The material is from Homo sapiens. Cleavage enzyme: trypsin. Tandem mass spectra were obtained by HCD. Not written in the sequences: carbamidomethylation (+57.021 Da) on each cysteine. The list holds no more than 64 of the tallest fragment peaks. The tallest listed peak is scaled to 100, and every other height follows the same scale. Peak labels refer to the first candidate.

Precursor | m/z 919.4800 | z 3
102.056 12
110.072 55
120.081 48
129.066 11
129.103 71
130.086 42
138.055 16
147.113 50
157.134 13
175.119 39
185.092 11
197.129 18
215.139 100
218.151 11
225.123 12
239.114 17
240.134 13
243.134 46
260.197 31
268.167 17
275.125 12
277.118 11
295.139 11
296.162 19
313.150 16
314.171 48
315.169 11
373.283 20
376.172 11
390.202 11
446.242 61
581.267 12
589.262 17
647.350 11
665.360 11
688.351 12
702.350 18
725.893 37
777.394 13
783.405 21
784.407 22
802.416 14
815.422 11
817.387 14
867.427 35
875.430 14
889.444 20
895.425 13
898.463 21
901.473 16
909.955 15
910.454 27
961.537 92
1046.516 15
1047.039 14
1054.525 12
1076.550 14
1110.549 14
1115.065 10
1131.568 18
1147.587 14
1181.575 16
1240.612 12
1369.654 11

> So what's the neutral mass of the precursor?
2755.418 Da, obtained as 3 × (m/z − 1.00728).

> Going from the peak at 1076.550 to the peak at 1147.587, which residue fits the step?
The spacing of 71.037 matches alanine (A), whose residue mass is 71.037.

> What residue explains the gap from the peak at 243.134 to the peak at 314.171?
That is a gap of 71.037, so it matches alanine (A) (residue mass 71.037).

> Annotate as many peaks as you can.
{"y1 +K": 147.113, "y2 +L": 260.197, "y3 +L": 373.283, "y8": 961.537, "y9 +D": 1076.550, "y10 +A": 1147.587, "y19++": 1115.065, "b2 +EI": 243.134, "b3 +A": 314.171, "b6 +ITH": 665.360, "b7 +H": 802.416, "b8 +V": 901.473, "b16++": 898.463, "b19++ +PSQ": 1054.525, "y1-H2O": 129.103, "y1-NH3": 130.086, "b2-H2O": 225.123, "b3-H2O": 296.162, "b6-H2O": 647.350, "b7-H2O": 784.407, "b16-H2O++": 889.444, "b22-NH3++": 1240.612, "a1": 102.056, "a2": 215.139, "internal PS": 185.092, "internal TH": 239.114, "internal HH": 275.125, "internal FE": 277.118, "internal PSQ-H2O": 295.139, "internal PSQ": 313.150, "internal THH": 376.172, "internal FEL": 390.202, "internal PSQFE": 589.262, "Imm-H": 110.072, "Imm-F": 120.081}

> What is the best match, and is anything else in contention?
* EIAITHHVKEGHEKADPSQFELLK, 99%

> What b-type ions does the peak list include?
b2, b3, b6, b7, b8, b16 and b19.

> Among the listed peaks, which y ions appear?
y1, y2, y3, y8, y9, y10 and y19.

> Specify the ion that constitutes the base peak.
It is a2 at m/z 215.139: the first 2 residues (EI), charge 1+, minus CO.